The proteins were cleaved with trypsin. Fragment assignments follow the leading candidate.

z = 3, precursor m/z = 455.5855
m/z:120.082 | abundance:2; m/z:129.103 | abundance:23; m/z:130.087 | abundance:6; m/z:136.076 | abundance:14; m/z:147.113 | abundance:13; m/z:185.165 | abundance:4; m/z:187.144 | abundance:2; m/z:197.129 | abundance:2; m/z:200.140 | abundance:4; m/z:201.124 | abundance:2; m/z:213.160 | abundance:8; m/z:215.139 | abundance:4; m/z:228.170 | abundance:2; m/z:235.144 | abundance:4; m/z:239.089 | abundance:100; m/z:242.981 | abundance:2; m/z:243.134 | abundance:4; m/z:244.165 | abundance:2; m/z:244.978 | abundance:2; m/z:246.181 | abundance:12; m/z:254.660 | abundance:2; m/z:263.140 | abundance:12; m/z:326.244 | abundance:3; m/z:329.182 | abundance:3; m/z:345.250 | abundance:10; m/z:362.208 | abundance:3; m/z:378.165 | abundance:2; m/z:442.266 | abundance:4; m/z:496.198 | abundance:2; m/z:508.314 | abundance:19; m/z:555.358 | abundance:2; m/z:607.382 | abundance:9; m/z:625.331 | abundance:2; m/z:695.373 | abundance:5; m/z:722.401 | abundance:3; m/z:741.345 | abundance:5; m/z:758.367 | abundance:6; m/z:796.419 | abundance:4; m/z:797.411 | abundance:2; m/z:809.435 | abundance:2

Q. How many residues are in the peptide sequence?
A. Peptide length = 12 residues.

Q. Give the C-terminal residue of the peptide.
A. K, that is, lysine.

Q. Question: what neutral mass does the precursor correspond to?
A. The value is 1363.735 Da, the product of (m/z − 1.00728) and 3.

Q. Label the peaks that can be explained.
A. {"147.113": "y1", "246.181": "y2", "345.250": "y3", "508.314": "y4", "254.660": "y4++", "607.382": "y5", "722.401": "y6", "809.435": "y7", "200.140": "b2", "329.182": "b3", "442.266": "b4", "758.367": "b7", "129.103": "y1-H2O", "130.087": "y1-NH3", "228.170": "y2-H2O", "625.331": "b6-H2O", "741.345": "b7-NH3", "362.208": "int. VYV", "378.165": "int. DVY", "136.076": "immonium Y"}

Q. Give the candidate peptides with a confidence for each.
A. AKELNSDVYVVK, probability 99%